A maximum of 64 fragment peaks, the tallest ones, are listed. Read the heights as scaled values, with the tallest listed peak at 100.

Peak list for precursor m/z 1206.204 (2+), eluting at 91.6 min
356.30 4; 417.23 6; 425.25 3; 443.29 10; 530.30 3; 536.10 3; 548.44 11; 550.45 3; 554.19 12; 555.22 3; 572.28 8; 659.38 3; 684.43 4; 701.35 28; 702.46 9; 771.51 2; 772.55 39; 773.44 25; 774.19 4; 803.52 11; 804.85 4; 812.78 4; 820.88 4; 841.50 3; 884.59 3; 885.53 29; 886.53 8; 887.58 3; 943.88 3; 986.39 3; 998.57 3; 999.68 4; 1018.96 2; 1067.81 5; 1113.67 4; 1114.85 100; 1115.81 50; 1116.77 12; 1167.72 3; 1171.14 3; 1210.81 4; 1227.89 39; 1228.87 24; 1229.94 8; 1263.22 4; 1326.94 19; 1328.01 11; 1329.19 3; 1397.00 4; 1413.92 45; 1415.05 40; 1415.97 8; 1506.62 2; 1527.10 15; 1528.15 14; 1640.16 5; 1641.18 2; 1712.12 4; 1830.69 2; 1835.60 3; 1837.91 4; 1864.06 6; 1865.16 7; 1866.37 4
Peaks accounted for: y2 +PK[+304.2054] at 548.44; y4 +RV at 803.52; y7 +PTI at 1114.85; y8 +L at 1227.89; y9 +V at 1326.94; y10 +S at 1413.92; y11 +L at 1527.10; y12 +L at 1640.16; b3 +[+42.0106]-AEL at 356.30; b4 +S at 443.29; b5 +E at 572.28; b6 +E at 701.35; b7 +A at 772.55; b8 +L at 885.53; b9 +L at 998.57; b17 at 1864.06; y6-18 at 999.68; y8-17 at 1210.81; y10-17 at 1397.00; b4-18 at 425.25; b5-18 at 554.19; b5-18 isotope at 555.22; b6 isotope at 702.46; b8 isotope at 886.53; y7 isotope at 1115.81; y8 isotope at 1228.87; y9 isotope at 1328.01; y10 isotope at 1415.05; y11 isotope at 1528.15; y12 isotope at 1641.18; b17 isotope at 1865.16
Hits:
- [+42.0106]-AELSEEALLSVLPTIRVPK[+304.2054] (0.99)
Modified residues: acetylation on the N-terminus and an iTRAQ 8-plex tag on K19
Theoretical neutral mass: 2410.3990 Da
Intensity explained: 79%
Protein match: Ubiquitin carboxyl-terminal hydrolase (Usp5, A6ILL7)

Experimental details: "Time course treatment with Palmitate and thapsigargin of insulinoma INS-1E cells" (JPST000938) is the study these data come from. Taxonomy: Rattus rattus. The protease used was trypsin. These are CID spectra acquired on LTQ Orbitrap Velos. Fragment tolerance: 0.5 m/z.